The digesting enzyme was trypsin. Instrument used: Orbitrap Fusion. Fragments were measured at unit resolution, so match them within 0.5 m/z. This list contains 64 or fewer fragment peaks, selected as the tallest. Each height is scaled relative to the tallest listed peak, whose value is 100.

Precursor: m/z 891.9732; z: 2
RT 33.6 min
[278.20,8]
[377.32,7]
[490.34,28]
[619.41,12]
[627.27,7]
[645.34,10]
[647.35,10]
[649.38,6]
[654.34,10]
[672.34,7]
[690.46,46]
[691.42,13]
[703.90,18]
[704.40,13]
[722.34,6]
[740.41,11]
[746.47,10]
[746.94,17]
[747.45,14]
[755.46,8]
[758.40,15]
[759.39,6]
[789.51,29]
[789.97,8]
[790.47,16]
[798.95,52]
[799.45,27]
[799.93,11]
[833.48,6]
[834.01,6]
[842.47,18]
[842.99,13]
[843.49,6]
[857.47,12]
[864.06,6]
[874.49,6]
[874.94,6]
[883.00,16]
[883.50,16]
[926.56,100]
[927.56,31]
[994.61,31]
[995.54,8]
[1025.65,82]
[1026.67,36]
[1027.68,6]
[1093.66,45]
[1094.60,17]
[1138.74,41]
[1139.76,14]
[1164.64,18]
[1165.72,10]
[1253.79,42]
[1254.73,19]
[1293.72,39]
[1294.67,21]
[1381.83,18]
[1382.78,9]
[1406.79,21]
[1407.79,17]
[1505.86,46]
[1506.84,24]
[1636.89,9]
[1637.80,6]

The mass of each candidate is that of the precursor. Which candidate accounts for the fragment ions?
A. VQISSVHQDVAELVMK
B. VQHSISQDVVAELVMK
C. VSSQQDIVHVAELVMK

C, i.e. VSSQQDIVHVAELVMK. b and y ions matched: 17 for A, 16 for B and 27 for C.

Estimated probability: 0.99
Identified fragments: {"y(2)": 278.20, "y(3)": 377.32, "y(4)": 490.34, "y(5)": 619.41, "b(6)-H2O": 627.27, "b(6)": 645.34, "b(12)²⁺": 647.35, "y(6)-H2O": 672.34, "y(6)": 690.46, "y(6) iso1": 691.42, "b(13)²⁺": 703.90, "b(7)-H2O": 740.41, "y(13)-H2O²⁺": 746.47, "y(13)²⁺": 755.46, "b(7)": 758.40, "b(7) iso1": 759.39, "y(7)": 789.51, "y(14)-H2O²⁺": 789.97, "y(14)²⁺": 798.95, "y(15)-H2O²⁺": 833.48, "y(15)²⁺": 842.47, "b(8)": 857.47, "precursor-H2O²⁺": 883.00, "y(8)": 926.56, "y(8) iso1": 927.56, "b(9)": 994.61, "b(9) iso1": 995.54, "y(9)": 1025.65, "y(9) iso1": 1026.67, "b(10)": 1093.66, "b(10) iso1": 1094.60, "y(10)": 1138.74, "y(10) iso1": 1139.76, "b(11)": 1164.64, "b(11) iso1": 1165.72, "y(11)": 1253.79, "y(11) iso1": 1254.73, "b(12)": 1293.72, "b(12) iso1": 1294.67, "y(12)": 1381.83, "y(12) iso1": 1382.78, "b(13)": 1406.79, "b(13) iso1": 1407.79, "b(14)": 1505.86, "b(14) iso1": 1506.84, "b(15)": 1636.89, "b(15) iso1": 1637.80}